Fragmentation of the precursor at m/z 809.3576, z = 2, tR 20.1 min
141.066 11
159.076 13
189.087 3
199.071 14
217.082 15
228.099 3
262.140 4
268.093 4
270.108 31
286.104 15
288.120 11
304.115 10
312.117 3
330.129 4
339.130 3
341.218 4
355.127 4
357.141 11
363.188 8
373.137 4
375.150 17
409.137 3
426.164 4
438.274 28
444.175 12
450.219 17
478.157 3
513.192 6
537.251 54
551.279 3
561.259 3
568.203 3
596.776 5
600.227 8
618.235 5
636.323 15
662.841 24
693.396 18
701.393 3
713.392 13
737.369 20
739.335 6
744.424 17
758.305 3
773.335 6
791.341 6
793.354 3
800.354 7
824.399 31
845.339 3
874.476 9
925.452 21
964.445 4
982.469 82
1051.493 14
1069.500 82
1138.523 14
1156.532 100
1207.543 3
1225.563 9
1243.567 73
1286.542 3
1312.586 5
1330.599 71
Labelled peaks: y(2) +DK (262.14), y(3) +T (363.19), y(4) +S (450.22), y(5) +S (537.25), y(6) +V (636.32), y(7) +T (737.37), y(8) +S (824.40), y(9) +T (925.45), y(10) +G (982.47), y(11) +S (1069.50), y(12) +S (1156.53), y(13) +S (1243.57), y(14) +S (1330.60), b(2) +AS (159.08), b(3) +E (288.12), b(4) +S (375.15), y(11)-H2O (1051.49), y(12)-H2O (1138.52), y(13)-H2O (1225.56), y(14)-H2O (1312.59), b(2)-H2O (141.07), b(3)-H2O (270.11), b(4)-H2O (357.14), b(5)-H2O (444.18), b(7)-H2O (618.24), parent-H2O²⁺ (800.35), internal-TS (189.09), internal-SE-H2O (199.07), internal-SE (217.08), internal-SES-H2O (286.10), internal-SES (304.12)
Best hit: ASESSSSGTSTVSSTDK (0.99)
Modified residues: none | Chemical formula: C61H104N18O33 | Theoretical neutral mass: 1616.7013 Da | Explained intensity: 79% | Precursor neutral mass: 1616.701 Da

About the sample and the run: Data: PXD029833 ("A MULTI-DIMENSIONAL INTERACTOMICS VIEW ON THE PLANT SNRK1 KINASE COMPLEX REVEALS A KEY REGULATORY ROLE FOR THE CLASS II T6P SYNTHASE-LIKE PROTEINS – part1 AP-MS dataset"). In terms of species, the sample is from Arabidopsis thaliana. The proteins had been digested by trypsin.